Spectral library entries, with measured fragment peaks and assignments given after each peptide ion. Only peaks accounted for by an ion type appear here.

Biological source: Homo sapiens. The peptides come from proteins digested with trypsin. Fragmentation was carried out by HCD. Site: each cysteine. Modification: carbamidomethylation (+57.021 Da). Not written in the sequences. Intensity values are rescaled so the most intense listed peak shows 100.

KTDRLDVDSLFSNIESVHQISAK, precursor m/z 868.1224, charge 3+
110.0716=7 (H immonium)
120.0810=28 (F immonium)
129.1024=16 (y(1)-H2O)
130.0865=8 (y(1)-NH3)
147.1128=14 (y(1))
200.1396=7 (y(2)-H2O)
202.0823=8 (internal-SN)
218.1499=12 (y(2))
266.1248=7 (internal-HQ)
305.1818=42 (y(3))
342.1956=7 (y(6) 2+)
349.1508=6 (internal-FSN)
418.2659=21 (y(4))
435.2463=8 (y(8) 2+)
452.2251=6 (internal-SVHQ)
472.2455=8 (b(8) 2+)
490.7619=7 (y(9)-H2O 2+)
499.7673=10 (y(9) 2+)
506.7559=8 (b(9)-H2O 2+)
515.7622=20 (b(9) 2+)
528.3168=5 (y(5)-H2O)
529.2985=9 (y(5)-NH3)
546.3263=22 (y(5))
556.3087=11 (y(10) 2+)
563.3024=17 (b(10)-H2O 2+)
572.3040=41 (b(10) 2+)
613.3287=7 (y(11) 2+)
636.8312=6 (b(11)-H2O 2+)
645.8380=31 (b(11) 2+)
648.3392=6 (y(12)-NH3 2+)
656.8470=14 (y(12) 2+)
680.3483=14 (b(12)-H2O 2+)
683.3836=52 (y(6))
689.3536=20 (b(12) 2+)
729.3839=21 (b(6))
737.3693=17 (b(13)-H2O 2+)
737.8678=22 (b(13)-NH3 2+)
746.3748=36 (b(13) 2+)
746.8741=37 (b(13) 2+ 13C)
782.4552=16 (y(7))
794.4091=7 (b(14)-NH3 2+)
802.9171=26 (b(14) 2+)
828.4553=9 (b(7))
830.4429=5 (y(15) 2+)
862.1169=7 (p-H2O 3+)
862.4477=29 (p-NH3 3+)
943.4835=28 (b(8))
980.5167=15 (y(9)-H2O)
998.5264=100 (y(9))
1012.5049=11 (b(9)-H2O)
1029.0214=9 (b(18) 2+)
1029.5205=13 (b(18) 2+ 13C)
1030.5175=18 (b(9))
1084.5367=4 (b(19)-NH3 2+)
1093.0503=10 (b(19) 2+)
1093.5509=16 (b(19) 2+ 13C)
1111.6105=24 (y(10))
1115.6040=9 (a(10))
1125.5909=6 (b(10)-H2O)
1143.6007=33 (b(10))
1149.5889=13 (b(20) 2+)
1220.1207=5 (b(22)-NH3 2+)
1225.6541=20 (y(11))
1228.6349=5 (b(22) 2+)
1229.1184=7 (y(22)-NH3 2+)
1262.6730=5 (a(11))
1290.6692=19 (b(11))
1295.6639=8 (y(12)-NH3)
1312.6859=32 (y(12))
1359.6986=4 (b(12)-H2O)
1377.6991=4 (b(12))
1459.7504=10 (y(13))
1491.7416=9 (b(13))
Estimated confidence: 99%

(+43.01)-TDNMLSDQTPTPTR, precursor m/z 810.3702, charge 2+
145.0606=11 (b(1))
175.1189=10 (y(1))
218.0966=2 (internal-NM-CO)
230.0774=7 (internal-DN)
242.0774=3 (b(2)-H2O)
246.0907=2 (internal-NM)
260.0900=2 (b(2))
331.1249=13 (internal-SDQ)
346.1360=6 (a(3))
361.1168=4 (internal-DNM)
373.2192=28 (y(3))
374.1302=77 (b(3))
432.1713=2 (internal-SDQT)
474.2681=2 (y(4))
477.1756=6 (a(4))
488.1472=3 (b(4)-NH3)
505.1706=61 (b(4))
571.3203=59 (y(5))
601.2324=2 (b(5)-NH3)
618.2554=15 (b(5))
672.3663=23 (y(6))
800.4258=16 (y(7))
915.4547=24 (y(8))
984.4802=7 (y(9)-H2O)
985.4511=3 (y(9)-NH3)
1002.4851=100 (y(9))
1049.4219=3 (b(9))
1097.5643=3 (y(10)-H2O)
1115.5682=54 (y(10))
1246.6046=3 (y(11))
1247.6161=3 (y(11) 13C)
Estimated confidence: 99%

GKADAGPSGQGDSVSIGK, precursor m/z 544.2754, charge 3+
101.0712=26 (Q immonium)
120.0807=11 (b(3)-H2O 2+)
127.0865=6 (internal-GP-CO)
129.0657=10 (internal-AG)
129.1021=100 (y(1)-H2O)
130.0861=11 (y(1)-NH3)
145.0604=8 (internal-SG)
147.1124=20 (y(1))
155.0813=20 (internal-GP)
157.0970=6 (internal-PS-CO)
159.0760=16 (internal-AD-CO)
167.0813=6 (internal-PS-H2O)
169.0966=11 (b(2)-NH3)
171.1126=6 (internal-IG)
183.1125=9 (internal-SI-H2O)
185.0918=10 (internal-PS)
186.0870=20 (internal-GQ)
186.1234=32 (b(2))
187.0711=22 (internal-AD)
187.1076=9 (y(2)-NH3)
201.1230=16 (internal-SI)
204.1338=53 (y(2))
240.1342=8 (b(3)-NH3)
242.1133=8 (b(6)-NH3 2+)
244.0923=7 (internal-DAG)
257.1600=6 (b(3))
258.1084=5 (internal-ADA)
313.1504=6 (internal-AGPS)
315.1290=9 (internal-ADAG)
317.2175=19 (y(3))
333.6630=9 (b(8)-H2O 2+)
354.1762=6 (b(4)-H2O)
370.1709=5 (internal-PSGQ)
372.1868=12 (b(4))
404.2495=56 (y(4))
425.2139=5 (b(5)-H2O)
436.7265=11 (y(9)-H2O 2+)
443.2238=17 (b(5))
482.2357=10 (b(6)-H2O)
500.2453=56 (b(6))
503.3161=13 (y(5))
590.3500=31 (y(6))
666.3196=10 (b(8)-H2O)
684.3318=15 (b(8))
705.3773=13 (y(7))
723.3459=8 (y(16) 2+)
741.3528=10 (b(9))
762.3976=71 (y(8))
873.4376=10 (y(9)-NH3)
890.4536=5 (y(9))
947.4733=9 (y(10))
1034.5073=7 (y(11))
Estimated confidence: 90%

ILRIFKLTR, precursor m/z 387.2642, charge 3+
112.0885=2 (R-NH3 immonium)
120.0822=8 (F immonium)
157.1104=1 (y(1)-H2O)
158.0943=2 (y(1)-NH3)
175.1207=13 (y(1))
195.1312=2 (y(3) 2+)
199.1824=6 (a(2))
215.1415=1 (internal-LT)
227.1777=1 (b(2))
250.6653=2 (y(4)-NH3 2+)
259.1424=3 (y(2)-NH3)
259.1784=2 (y(4) 2+)
270.1951=2 (internal-LR)
276.1694=19 (y(2))
355.2843=3 (a(3))
366.2548=3 (b(3)-NH3)
371.2431=2 (y(3)-H2O)
381.5891=3 (p-NH3 3+)
383.2799=11 (b(3))
389.2541=44 (y(3))
433.8071=2 (b(7)-H2O 2+)
442.8123=3 (b(7) 2+)
458.7957=6 (y(7)-NH3 2+)
467.3077=20 (y(7) 2+)
468.3709=3 (a(4))
496.3656=7 (b(4))
500.3242=2 (y(4)-NH3)
514.8435=4 (y(8)-H2O 2+)
515.3375=15 (y(8)-NH3 2+)
517.3511=15 (y(4))
523.8503=100 (y(8) 2+)
530.3485=3 (internal-LRIF)
545.3618=6 (internal-RIFK)
615.4396=8 (a(5))
643.4344=11 (b(5))
664.4208=5 (y(5))
771.5297=8 (b(6))
777.5044=5 (y(6))
Estimated confidence: 95%